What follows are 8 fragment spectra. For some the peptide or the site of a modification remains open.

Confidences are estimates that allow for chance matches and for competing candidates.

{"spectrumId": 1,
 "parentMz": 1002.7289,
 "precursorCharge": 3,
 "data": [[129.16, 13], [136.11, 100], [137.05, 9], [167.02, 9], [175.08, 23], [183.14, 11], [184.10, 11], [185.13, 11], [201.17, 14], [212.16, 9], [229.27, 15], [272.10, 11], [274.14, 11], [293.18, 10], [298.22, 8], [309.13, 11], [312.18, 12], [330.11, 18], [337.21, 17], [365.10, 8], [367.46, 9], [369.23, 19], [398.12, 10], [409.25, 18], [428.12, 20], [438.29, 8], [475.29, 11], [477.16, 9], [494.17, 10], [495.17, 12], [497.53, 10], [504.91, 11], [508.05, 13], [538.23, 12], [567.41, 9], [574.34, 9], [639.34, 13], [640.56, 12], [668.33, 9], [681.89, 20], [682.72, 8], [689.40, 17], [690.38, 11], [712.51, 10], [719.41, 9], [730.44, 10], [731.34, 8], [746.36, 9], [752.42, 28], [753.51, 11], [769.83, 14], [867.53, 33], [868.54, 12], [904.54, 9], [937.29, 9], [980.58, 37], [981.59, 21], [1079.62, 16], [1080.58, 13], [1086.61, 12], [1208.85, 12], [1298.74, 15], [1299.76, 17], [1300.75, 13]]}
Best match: no peptide assigned

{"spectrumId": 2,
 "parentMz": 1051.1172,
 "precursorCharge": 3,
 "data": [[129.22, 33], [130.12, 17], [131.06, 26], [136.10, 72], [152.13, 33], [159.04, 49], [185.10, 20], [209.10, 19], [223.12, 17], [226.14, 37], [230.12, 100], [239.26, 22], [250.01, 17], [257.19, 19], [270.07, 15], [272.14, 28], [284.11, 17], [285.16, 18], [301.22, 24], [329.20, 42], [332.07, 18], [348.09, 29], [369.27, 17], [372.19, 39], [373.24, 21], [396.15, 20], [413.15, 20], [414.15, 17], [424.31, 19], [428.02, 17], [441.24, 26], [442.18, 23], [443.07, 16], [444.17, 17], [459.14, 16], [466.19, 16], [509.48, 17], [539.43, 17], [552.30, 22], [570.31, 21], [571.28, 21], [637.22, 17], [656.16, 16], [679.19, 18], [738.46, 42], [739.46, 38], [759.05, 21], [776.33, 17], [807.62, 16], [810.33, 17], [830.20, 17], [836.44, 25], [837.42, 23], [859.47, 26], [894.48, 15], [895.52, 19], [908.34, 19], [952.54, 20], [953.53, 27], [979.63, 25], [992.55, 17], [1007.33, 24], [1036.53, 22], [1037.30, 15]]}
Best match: none found

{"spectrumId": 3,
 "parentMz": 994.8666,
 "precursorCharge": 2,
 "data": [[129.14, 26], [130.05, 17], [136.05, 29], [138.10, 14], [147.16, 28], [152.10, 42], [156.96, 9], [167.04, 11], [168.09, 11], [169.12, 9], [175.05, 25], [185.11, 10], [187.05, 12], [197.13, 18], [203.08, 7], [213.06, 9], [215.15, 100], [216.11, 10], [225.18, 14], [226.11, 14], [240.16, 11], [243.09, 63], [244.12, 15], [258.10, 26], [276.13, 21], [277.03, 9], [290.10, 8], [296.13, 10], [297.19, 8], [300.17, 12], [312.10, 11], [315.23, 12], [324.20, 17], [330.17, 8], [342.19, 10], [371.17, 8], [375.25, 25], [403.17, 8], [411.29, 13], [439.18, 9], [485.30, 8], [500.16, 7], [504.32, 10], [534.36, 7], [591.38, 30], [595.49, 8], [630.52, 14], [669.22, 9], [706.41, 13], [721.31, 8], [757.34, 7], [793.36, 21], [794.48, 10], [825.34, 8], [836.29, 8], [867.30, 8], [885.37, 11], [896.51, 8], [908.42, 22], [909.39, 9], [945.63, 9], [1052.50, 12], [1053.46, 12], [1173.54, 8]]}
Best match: ELVSSSS[Phospho]S[Phospho]GSDSDSEVEK
Match confidence: 10%
Other contenders: ELVSSS[Phospho]SS[Phospho]GSDSDSEVEK (confidence 10%); ELVSSS[Phospho]S[Phospho]SGSDSDSEVEK (confidence 10%); ELVSS[Phospho]SSS[Phospho]GSDSDSEVEK (confidence 10%)
The site of the modification is ambiguous.
Fragment assignments for the first candidate: 147.16: y1 +K | 276.13: y2 +E | 375.25: y3 +V | 504.32: y4 +E | 591.38: y5 +S | 706.41: y6 +D | 793.36: y7 +S | 908.42: y8 +D | 1052.50: y10 +GS | 243.09: b2 +EL | 342.19: b3 +V | 129.14: y1-H2O | 225.18: b2-H2O | 324.20: b3-H2O | 411.29: b4-H2O | 896.51: b9-H3PO4 | 215.15: a2 | 794.48: y7+i | 909.39: y8+i

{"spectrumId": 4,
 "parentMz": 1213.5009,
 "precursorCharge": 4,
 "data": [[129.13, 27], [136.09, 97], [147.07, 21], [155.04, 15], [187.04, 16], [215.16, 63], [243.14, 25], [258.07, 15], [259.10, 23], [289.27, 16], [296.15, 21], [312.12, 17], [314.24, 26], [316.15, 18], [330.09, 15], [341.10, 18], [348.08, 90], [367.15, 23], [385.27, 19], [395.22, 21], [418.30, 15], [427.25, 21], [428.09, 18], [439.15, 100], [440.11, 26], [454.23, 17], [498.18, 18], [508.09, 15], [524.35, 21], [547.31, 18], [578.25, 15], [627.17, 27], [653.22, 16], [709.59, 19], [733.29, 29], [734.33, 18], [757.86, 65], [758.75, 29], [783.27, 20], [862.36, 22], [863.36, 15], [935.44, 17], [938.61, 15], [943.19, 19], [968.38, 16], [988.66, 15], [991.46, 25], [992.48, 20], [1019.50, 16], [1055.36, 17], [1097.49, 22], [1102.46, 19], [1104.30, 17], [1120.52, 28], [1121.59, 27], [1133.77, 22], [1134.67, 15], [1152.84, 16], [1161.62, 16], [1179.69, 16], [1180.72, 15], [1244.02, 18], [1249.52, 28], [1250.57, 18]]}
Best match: not identified

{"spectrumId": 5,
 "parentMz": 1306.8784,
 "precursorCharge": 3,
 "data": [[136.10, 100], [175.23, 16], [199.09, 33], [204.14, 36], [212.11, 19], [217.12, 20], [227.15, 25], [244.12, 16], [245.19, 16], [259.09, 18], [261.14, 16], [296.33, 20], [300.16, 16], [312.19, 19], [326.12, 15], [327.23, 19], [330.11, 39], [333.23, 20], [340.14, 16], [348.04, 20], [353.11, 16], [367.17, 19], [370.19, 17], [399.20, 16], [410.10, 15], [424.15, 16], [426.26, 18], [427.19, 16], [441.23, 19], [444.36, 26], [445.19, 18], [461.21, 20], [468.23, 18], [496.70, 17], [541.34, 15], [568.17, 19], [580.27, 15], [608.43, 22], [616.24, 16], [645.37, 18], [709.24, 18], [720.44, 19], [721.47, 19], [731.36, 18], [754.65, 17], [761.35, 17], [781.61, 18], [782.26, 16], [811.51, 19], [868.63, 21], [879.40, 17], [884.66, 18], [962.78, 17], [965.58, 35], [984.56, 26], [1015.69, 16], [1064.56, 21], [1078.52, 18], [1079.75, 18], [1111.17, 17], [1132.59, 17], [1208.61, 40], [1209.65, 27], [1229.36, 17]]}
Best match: unassigned

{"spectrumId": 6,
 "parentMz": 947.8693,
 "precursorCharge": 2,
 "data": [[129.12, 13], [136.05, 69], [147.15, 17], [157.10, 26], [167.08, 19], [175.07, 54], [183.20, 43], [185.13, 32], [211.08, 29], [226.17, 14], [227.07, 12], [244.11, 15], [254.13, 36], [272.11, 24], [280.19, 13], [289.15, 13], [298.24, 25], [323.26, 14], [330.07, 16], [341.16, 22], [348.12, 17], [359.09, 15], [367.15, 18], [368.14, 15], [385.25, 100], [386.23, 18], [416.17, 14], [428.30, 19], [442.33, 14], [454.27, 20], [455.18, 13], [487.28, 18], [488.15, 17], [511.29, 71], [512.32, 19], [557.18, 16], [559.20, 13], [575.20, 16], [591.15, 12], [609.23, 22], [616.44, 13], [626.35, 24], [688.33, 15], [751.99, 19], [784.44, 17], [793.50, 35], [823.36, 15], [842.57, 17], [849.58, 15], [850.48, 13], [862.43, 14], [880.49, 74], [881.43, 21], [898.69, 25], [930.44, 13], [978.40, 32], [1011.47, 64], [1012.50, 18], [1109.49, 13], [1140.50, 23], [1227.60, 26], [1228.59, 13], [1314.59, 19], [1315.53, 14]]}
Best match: LPSSSSEMGS[Phospho]QDGS[Phospho]PLR
Match confidence: 65%
Other contenders: LPSS[Phospho]SSEMGSQDGS[Phospho]PLR (confidence 15%); LPSSSS[Phospho]EMGSQDGS[Phospho]PLR (confidence 10%)
The site of the modification is ambiguous.
Fragment assignments for the first candidate: 175.07: y1 +R | 385.25: y3 +PL | 609.23: y5 +GS[Phospho] | 211.08: b2 +LP | 298.24: b3 +S | 559.20: b6 +SSS | 688.33: b7 +E | 157.10: y1-H2O | 511.29: y5-H3PO4 | 626.35: y6-H3PO4 | 978.40: y9-H3PO4 | 1109.49: y10-H3PO4 | 280.19: b3-H2O | 367.15: b4-H2O | 183.20: a2 | 454.27: y4-H3PO4 or b5-H2O | 386.23: y3+i | 512.32: y5-H3PO4+i

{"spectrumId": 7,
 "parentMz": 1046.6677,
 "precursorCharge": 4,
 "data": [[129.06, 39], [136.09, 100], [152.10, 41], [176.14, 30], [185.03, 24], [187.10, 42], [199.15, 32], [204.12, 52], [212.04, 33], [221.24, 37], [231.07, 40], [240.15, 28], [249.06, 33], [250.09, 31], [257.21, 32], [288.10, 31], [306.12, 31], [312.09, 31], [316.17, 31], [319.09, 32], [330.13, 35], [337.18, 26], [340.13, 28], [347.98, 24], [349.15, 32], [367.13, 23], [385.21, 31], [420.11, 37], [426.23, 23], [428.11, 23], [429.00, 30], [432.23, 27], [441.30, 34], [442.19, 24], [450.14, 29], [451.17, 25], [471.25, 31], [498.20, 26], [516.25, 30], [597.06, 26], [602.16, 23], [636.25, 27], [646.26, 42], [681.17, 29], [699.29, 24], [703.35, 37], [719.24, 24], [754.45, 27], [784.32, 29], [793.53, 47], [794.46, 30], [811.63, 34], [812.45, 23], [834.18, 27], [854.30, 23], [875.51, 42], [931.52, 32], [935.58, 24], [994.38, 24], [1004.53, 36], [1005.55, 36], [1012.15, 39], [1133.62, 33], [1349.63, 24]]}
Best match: unidentified

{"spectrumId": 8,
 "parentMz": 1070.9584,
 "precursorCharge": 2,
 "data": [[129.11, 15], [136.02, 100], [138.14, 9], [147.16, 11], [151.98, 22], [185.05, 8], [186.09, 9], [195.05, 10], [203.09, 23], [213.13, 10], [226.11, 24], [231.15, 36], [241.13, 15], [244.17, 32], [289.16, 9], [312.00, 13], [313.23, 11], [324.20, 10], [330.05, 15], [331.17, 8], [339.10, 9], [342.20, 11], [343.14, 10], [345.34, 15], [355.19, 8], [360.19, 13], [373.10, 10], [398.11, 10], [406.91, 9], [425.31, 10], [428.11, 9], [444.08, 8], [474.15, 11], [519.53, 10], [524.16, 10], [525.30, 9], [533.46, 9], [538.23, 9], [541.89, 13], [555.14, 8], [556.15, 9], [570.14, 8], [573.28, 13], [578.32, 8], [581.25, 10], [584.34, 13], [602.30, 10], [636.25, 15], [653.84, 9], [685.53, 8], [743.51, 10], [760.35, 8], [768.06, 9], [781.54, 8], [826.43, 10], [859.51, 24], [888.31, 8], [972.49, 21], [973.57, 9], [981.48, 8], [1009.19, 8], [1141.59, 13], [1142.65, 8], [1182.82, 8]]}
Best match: unknown

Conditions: This sample is of Mus musculus origin. Acquisition instrument: Orbitrap Fusion Lumos. Fragments were measured at unit resolution, so match them within 0.5 m/z.